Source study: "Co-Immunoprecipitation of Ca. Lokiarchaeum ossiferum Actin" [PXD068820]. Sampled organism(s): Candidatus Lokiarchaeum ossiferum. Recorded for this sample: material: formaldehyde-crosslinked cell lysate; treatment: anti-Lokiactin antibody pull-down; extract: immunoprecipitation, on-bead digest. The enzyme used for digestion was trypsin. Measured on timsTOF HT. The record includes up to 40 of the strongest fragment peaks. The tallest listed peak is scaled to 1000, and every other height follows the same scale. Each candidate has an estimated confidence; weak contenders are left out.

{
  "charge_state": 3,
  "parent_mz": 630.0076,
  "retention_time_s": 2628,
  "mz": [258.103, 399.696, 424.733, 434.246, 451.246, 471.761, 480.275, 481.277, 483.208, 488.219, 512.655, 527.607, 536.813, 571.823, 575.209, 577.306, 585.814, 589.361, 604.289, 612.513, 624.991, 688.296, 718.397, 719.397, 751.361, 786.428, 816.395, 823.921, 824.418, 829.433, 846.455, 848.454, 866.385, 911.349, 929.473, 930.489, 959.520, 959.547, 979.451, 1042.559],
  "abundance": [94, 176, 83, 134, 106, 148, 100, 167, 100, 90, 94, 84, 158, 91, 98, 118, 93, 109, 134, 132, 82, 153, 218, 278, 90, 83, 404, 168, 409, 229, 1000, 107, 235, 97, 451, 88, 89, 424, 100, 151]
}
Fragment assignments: 399.696 b7-H2O^2+, 471.761 y8-NH3^2+, 480.275 y8^2+, 488.219 internal KPM[Oxidation]D, 536.813 y9^2+, 571.823 y10-NH3^2+, 577.306 b10-NH3^2+, 585.814 b10^2+, 589.361 y5, 688.296 internal PM[Oxidation]DQSL, 718.397 y6, 816.395 b7, 823.921 y14^2+, 829.433 y7-NH3, 846.455 y7, 929.473 b8, 959.547 y8, 1042.559 b9
Possible sequences:
  LKPM[Oxidation]DQSLLQEELLSK (very likely)
PTMs: oxidation on M4; Calculated monoisotopic mass: 1887.0023 Da; Error: -0.7 ppm; Intensity explained: 60%; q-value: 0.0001; Protein's organism: Candidatus Lokiarchaeum; Neutral mass: 1887.001 Da; Residues whose order the peaks leave open: L1-K2, P3-S7, E12-K16